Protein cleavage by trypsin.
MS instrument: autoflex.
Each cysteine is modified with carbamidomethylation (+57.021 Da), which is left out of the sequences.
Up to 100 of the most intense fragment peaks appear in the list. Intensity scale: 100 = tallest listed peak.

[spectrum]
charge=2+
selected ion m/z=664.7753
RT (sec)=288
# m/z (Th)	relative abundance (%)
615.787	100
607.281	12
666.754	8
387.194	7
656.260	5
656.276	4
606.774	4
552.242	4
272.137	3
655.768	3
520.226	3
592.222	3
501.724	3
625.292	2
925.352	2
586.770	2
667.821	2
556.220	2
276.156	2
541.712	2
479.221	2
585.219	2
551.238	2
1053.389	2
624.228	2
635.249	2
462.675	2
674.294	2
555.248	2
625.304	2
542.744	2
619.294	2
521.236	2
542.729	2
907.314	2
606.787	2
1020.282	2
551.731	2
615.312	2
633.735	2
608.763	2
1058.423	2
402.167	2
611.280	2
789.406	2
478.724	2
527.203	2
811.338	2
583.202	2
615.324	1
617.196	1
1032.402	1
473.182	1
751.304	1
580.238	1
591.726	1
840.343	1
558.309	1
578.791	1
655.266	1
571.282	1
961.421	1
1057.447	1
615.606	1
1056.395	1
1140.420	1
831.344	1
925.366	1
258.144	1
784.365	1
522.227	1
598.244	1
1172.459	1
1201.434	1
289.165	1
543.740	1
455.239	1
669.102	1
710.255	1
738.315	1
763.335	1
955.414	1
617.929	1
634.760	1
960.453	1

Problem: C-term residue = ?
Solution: K (lysine).

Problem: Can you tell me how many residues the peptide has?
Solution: The peptide is 10 residues long.

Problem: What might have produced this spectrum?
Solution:
#1 RDS[+79.9663]RDVDEEK [99%]

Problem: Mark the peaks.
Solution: 276.156 [y2], 520.226 [y4], 619.294 [y5], 1172.459 [y9], 272.137 [b2], 710.255 [b5], 462.675 [b7++], 1053.389 [b8], 527.203 [b8++], 591.726 [b9++], 258.144 [y2-H2O], 387.194 [y3-H2O], 955.414 [b8-H3PO4], 542.729 [b9-H3PO4++], 583.202 [b9-NH3++], 615.787 [p-H3PO4++], 655.768 [p-H2O++], 656.260 [p-NH3++]

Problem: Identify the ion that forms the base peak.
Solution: The annotation at m/z 615.787 is p-H3PO4++, which stands for the whole peptide after loss of phosphoric acid.